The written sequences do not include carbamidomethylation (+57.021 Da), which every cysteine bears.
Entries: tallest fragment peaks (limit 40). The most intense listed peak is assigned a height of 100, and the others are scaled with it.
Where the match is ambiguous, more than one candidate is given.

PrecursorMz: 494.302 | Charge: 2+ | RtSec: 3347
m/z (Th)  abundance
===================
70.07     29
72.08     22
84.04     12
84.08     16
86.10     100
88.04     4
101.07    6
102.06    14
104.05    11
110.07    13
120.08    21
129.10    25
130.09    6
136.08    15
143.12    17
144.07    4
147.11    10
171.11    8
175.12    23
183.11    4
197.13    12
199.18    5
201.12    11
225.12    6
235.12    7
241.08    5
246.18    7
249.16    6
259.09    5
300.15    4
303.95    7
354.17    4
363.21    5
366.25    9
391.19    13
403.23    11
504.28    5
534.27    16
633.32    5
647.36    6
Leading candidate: LIKVHLDK, carrying a sodium ion in place of a proton (+21.982 Da) at an undetermined site
Est. probability: 40%
Annotation: 86.10 = imm(L/I), 129.10 = y1-H2O, 72.08 = imm(V), 84.08 = imm(K-NH3), 534.27 = y4, 110.07 = imm(H), 147.11 = y1, 130.09 = y1-NH3, 633.32 = y5, 199.18 = a2

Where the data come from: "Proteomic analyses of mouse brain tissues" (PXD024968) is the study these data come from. The sample was obtained from Mus musculus. Protease for the digest: trypsin. Which instrument and fragmentation? Q Exactive HF and HCD.